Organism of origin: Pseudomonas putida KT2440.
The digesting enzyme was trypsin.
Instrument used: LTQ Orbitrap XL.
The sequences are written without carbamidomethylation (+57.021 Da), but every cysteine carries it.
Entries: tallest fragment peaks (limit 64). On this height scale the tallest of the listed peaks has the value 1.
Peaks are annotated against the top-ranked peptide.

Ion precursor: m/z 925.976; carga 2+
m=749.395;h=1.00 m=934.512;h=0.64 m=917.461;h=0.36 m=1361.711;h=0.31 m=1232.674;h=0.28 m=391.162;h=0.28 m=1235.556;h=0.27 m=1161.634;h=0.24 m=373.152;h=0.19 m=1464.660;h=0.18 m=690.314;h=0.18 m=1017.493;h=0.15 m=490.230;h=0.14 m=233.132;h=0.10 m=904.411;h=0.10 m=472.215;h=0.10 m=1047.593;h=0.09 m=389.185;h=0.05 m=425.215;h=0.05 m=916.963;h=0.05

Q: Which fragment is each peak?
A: 425.215 [y3], 749.395 [y6], 934.512 [y8], 1047.593 [y9], 1161.634 [y10], 1232.674 [y11], 1361.711 [y12], 391.162 [b3], 490.230 [b4], 690.314 [b6], 373.152 [b3-H2O], 472.215 [b4-H2O], 916.963 [precursor-H2O 2+], 917.461 [precursor-NH3 2+]

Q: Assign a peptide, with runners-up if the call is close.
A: EFNVEANIGKPQVSYR [99%]

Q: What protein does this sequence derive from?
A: Elongation factor G 1 (fusA, Q88QN8), residues 485 to 500.